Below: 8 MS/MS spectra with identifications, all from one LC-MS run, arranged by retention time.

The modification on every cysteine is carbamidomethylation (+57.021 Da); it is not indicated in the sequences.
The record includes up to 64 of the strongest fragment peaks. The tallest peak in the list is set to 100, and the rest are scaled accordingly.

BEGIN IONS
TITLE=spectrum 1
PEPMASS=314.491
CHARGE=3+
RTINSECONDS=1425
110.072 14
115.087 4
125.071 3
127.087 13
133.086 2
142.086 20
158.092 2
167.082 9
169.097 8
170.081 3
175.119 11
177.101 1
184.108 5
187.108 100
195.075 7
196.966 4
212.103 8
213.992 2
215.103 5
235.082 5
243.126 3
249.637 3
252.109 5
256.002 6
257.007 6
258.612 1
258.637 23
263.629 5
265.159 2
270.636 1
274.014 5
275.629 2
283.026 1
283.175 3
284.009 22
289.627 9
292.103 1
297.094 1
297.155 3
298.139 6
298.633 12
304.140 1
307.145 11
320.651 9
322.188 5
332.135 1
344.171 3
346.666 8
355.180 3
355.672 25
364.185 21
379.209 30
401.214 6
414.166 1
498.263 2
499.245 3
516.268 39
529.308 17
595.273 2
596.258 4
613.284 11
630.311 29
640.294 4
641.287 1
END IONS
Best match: DVPNHGFR, confident, 99%
Fragment ions:
y1	175.12
y2	322.19
y3	379.21
y4	516.27
y4²⁺	258.64
y5	630.31
y6²⁺	364.19
y6³⁺	243.13
b2	215.10
y1-NH3	158.09
y4-NH3	499.25
y5-NH3	613.28
y5-NH3²⁺	307.15
y6-NH3²⁺	355.67
a2	187.11
int. PN-CO	184.11
int. PN	212.10
int. NH	252.11
immonium H	110.07

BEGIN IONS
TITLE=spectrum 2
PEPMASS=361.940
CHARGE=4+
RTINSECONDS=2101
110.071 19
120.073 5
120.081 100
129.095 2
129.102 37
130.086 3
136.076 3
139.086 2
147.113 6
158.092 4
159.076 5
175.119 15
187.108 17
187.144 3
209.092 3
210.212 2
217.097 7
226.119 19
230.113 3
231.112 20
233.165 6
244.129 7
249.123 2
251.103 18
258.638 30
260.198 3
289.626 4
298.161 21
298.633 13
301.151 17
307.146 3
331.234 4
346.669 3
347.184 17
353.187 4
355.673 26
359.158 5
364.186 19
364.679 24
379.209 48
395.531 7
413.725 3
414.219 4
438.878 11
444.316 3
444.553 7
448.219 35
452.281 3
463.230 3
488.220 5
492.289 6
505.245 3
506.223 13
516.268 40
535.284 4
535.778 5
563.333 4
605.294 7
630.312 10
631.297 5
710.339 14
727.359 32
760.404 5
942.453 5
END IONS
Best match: LFN[+0.9840]KDVPNHGFR, probable, 90%
Fragment ions:
y1	175.12
y3	379.21
y4	516.27
y4²⁺	258.64
y5	630.31
y6	727.36
y6²⁺	364.19
y7²⁺	413.73
y9²⁺	535.28
y10³⁺	395.53
y11³⁺	444.55
y1-NH3	158.09
y5-NH3²⁺	307.15
y6-NH3	710.34
y6-NH3²⁺	355.67
b3-NH3	359.16
b4-NH3²⁺	244.13
b5-H2O²⁺	301.15
a2	233.17
int. FN[+0.9840]KD	506.22
immonium H	110.07
immonium F	120.08

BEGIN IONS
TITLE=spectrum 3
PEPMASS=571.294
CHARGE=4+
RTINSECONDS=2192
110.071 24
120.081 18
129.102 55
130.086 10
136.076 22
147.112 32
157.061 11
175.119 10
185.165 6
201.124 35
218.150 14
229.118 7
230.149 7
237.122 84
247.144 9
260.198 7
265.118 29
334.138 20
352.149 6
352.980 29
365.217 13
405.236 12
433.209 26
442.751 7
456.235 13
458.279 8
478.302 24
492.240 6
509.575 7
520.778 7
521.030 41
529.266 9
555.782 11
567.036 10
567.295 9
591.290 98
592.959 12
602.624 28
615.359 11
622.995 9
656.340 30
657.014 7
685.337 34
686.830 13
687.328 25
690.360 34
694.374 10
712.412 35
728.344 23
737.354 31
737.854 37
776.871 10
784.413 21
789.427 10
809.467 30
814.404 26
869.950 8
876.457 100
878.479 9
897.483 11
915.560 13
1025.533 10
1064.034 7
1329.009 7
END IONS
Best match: SDITKKQDGHFDTPPHLFAK, confident, 98%
Fragment ions:
y1	147.11
y2	218.15
y3	365.22
y4	478.30
y5	615.36
y6	712.41
y7	809.47
y7²⁺	405.24
y9	1025.53
y12³⁺	456.24
y17³⁺	656.34
y18⁴⁺	520.78
b10²⁺	555.78
b12²⁺	686.83
b13²⁺	737.35
y1-H2O	129.10
y1-NH3	130.09
y2-NH3	201.12
b7-NH3	784.41
b13-H2O²⁺	728.34
b14-H2O²⁺	776.87
parent-NH3⁴⁺	567.04
immonium H	110.07
immonium F	120.08
b13²⁺ 13C	737.85

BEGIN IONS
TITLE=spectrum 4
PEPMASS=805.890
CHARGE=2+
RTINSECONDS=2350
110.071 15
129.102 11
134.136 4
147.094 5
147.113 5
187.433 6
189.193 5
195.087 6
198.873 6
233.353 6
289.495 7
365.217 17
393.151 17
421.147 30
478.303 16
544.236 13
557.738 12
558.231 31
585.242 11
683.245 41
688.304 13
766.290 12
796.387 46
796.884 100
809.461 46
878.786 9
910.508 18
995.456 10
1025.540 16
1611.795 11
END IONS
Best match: QDGHFDTPPHLFAK with an M+1 precursor, probable, 90%
Fragment ions:
y1	147.11
y3	365.22
y4	478.30
y7	809.46
y8	910.51
y9	1025.54
b5	585.24
y1-H2O	129.10
b4-NH3	421.15
b6-NH3	683.25
b10-H2O²⁺	557.74
b10-NH3²⁺	558.23
b12-NH3²⁺	688.30
parent-H2O²⁺	796.39
parent-NH3²⁺	796.88
int. GH	195.09
immonium H	110.07

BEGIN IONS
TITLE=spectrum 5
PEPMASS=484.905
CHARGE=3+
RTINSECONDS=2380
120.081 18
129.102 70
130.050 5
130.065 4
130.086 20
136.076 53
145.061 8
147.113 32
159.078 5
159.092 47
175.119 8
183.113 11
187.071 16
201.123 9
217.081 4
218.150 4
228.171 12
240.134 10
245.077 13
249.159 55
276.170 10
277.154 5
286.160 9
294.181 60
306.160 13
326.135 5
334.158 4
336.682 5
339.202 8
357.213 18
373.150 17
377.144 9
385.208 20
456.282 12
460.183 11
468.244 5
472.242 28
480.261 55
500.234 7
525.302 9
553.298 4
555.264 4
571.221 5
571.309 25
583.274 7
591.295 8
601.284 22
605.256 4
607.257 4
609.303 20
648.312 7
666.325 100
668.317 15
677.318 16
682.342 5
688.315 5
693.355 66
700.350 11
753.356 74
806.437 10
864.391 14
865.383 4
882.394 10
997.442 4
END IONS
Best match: VKEVDQ[+0.9840]SGEWFK, confident, 99%
Fragment ions:
y1	147.11
y2	294.18
y3	480.26
y4	609.30
y5	666.33
y6	753.36
y7	882.39
y11²⁺	677.32
b2	228.17
b3	357.21
b4	456.28
b5	571.31
b5²⁺	286.16
b6	700.35
y1-H2O	129.10
y1-NH3	130.09
y2-H2O	276.17
y2-NH3	277.15
y4-H2O	591.30
y5-H2O	648.31
y7-H2O	864.39
y11-H2O²⁺	668.32
b3-H2O	339.20
b5-H2O	553.30
b6-H2O	682.34
int. SG	145.06
int. GE-CO	159.08
int. GE	187.07
int. Q[+0.9840]S	217.08
int. DQ[+0.9840]	245.08
int. WF-CO	306.16
int. WF	334.16
int. GEW	373.15
int. SGEW	460.18
int. KEVD	472.24
immonium F	120.08
immonium W	159.09

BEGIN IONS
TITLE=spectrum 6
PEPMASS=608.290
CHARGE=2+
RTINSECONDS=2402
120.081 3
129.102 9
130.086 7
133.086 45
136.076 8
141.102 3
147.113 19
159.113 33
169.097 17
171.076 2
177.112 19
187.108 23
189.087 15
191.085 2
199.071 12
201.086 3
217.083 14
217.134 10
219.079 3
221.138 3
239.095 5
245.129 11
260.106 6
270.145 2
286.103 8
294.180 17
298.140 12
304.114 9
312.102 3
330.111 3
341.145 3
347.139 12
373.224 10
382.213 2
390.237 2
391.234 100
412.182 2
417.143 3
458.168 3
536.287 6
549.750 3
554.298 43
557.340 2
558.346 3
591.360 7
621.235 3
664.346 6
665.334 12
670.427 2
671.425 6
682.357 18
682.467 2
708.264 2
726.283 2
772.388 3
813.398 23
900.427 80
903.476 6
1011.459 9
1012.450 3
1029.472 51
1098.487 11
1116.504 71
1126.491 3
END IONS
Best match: VSESMQYPFK, confident, 99%
Fragment ions:
y1	147.11
y2	294.18
y3	391.23
y4	554.30
y5	682.36
y6	813.40
y7	900.43
y8	1029.47
y9	1116.50
b2	187.11
y1-H2O	129.10
y1-NH3	130.09
y3-H2O	373.22
y4-H2O	536.29
y5-NH3	665.33
y8-H2O	1011.46
y8-NH3	1012.45
y9-H2O	1098.49
y9-H2O²⁺	549.75
b2-H2O	169.10
b3-H2O	298.14
a2	159.11
int. SE-CO	189.09
int. SM-CO	191.09
int. SE-H2O	199.07
int. SE	217.08
int. PF-CO	217.13
int. SM	219.08
int. PF	245.13
int. MQ	260.11
int. SES-H2O	286.10
int. SES	304.11
int. SMQ	347.14
immonium F	120.08
immonium Y	136.08

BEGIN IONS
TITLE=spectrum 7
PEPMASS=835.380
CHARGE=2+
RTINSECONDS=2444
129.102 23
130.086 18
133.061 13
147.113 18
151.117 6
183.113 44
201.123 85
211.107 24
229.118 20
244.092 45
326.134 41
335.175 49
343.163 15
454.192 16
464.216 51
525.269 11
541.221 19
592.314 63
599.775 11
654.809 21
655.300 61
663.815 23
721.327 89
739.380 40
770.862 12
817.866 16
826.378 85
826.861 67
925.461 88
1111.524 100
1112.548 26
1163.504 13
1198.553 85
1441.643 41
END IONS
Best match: EVDQSGEWFKEGMK, confident, 99%
Fragment ions:
y1	147.11
y3	335.18
y4	464.22
y5	592.31
y6	739.38
y7	925.46
y9	1111.52
y10	1198.55
y10²⁺	599.78
y11²⁺	663.82
y12	1441.64
y12²⁺	721.33
y13²⁺	770.86
b2	229.12
y1-H2O	129.10
y1-NH3	130.09
y11-H2O²⁺	654.81
y11-NH3²⁺	655.30
b2-H2O	211.11
b3-H2O	326.13
b4-H2O	454.19
b5-H2O	541.22
a2	201.12
parent-H2O²⁺	826.38
parent-NH3²⁺	826.86
int. DQ	244.09
int. VDQ	343.16

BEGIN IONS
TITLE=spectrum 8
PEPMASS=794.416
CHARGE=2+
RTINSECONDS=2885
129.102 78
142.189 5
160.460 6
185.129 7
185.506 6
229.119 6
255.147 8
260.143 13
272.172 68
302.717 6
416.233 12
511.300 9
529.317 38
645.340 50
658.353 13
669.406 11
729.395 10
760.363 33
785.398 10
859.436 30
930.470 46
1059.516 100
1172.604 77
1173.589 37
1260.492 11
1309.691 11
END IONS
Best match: VGMKLEAVDLMEPR, confident, 99%
Fragment ions:
y2	272.17
y5	645.34
y6	760.36
y7	859.44
y8	930.47
y9	1059.52
y10	1172.60
b4	416.23
b5	529.32
b6	658.35
b7	729.40
y2-NH3	255.15
b5-H2O	511.30
a2	129.10
a3	260.14
int. DL	229.12

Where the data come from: Material from Homo sapiens was analysed. Digestion: trypsin. Ion dissociation was performed by HCD.